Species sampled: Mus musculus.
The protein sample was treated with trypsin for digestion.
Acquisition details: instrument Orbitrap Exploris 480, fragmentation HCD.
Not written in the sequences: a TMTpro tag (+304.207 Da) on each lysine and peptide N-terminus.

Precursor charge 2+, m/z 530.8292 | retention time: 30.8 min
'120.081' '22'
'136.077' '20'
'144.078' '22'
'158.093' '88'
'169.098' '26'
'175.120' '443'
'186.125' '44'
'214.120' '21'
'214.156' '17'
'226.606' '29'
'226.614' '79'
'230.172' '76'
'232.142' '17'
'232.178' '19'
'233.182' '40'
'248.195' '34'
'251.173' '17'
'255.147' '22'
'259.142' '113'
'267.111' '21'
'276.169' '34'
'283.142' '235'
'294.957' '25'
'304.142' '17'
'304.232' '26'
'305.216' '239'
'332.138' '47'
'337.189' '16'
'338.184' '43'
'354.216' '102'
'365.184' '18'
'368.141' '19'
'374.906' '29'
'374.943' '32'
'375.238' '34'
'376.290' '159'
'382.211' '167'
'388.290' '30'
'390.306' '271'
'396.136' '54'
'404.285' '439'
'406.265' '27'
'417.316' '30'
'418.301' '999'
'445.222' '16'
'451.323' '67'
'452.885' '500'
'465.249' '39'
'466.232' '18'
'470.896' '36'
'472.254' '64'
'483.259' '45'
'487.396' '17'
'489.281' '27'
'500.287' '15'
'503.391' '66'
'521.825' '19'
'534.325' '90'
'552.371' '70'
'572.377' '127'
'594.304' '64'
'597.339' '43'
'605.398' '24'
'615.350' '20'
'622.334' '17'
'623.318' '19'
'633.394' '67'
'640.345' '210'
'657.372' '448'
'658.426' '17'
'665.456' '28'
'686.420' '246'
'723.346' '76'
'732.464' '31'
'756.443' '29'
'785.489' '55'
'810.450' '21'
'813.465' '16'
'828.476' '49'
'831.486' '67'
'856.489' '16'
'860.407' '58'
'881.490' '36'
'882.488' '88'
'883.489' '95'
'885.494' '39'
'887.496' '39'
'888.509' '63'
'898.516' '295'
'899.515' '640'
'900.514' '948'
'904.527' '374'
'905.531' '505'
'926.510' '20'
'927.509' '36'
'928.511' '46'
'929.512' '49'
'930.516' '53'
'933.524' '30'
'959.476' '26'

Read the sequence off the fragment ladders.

The precursor's neutral mass is 1059.644 Da, given m/z 530.8292 and charge 2+.

The y ions, taken from the C-terminus, build up from water plus a proton (19.018):
y1 175.120: +156.102 = R
y2 276.169: +101.049 = T
y3 375.238: +99.069 = V
y4 489.281: +114.043 = N
y6 657.372: +168.091 = perhaps A + P (order unknown)
Going from the last y ion to the whole peptide (MH+): 403.28 = V with the terminal +304.21

b series from the N-terminal end, starting value H+ (1.007):
b1 404.285: +403.278 = V with the terminal +304.21
b3 572.377: +168.092 = perhaps A + P (order unknown)
b4 686.420: +114.043 = N
b5 785.489: +99.069 = V
MH+ minus water minus the last b ion: 257.15 = perhaps R + T (order unknown)

What the steps support is V[gap 168.092]NVTR; they leave the rest open.

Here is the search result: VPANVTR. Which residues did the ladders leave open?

PA accounts for the 168.092 gap (calc. 168.090).
Peptide mass: 1059.636 Da (calculated).

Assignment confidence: 0.98
Matched peaks:
  158.093 y1-NH3
  175.120 y1
  259.142 y2-NH3
  276.169 y2
  283.142 internal PAN
  305.216 whole tag
  375.238 y3
  376.290 a1
  382.211 internal PANV
  404.285 b1
  472.254 y4-NH3
  483.259 internal PANVT
  489.281 y4
  521.825 parent-H2O 2+
  572.377 b3
  640.345 y6-NH3
  657.372 y6
  658.426 a4
  686.420 b4
  785.489 b5